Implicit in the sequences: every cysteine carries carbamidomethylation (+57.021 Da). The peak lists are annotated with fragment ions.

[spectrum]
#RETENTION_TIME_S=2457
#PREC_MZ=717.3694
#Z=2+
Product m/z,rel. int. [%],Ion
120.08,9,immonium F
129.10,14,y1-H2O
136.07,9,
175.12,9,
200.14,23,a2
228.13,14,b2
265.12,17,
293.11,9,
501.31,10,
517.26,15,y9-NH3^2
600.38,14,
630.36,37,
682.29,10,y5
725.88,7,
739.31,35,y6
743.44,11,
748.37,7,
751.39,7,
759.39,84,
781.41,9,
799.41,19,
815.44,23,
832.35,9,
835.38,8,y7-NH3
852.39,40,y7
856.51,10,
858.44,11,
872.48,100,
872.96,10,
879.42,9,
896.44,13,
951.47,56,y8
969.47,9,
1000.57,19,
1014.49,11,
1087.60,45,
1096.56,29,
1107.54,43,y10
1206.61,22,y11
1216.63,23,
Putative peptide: NIVGVVLGCNNFK
Chance of being right: 90%
Calculated mass: 1432.7497 Da | Share of listed intensity explained: 34%

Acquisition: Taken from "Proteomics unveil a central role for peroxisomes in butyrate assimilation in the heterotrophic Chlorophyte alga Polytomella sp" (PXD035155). Taxon: Polytomella sp. SAG 198.80. The sample: strain: SAG 198.80; material: cells; medium: HAP medium with acetate (1 gC/L); time: exponential growth phase. For digestion, trypsin was used. Instrument of acquisition: Q Exactive HF.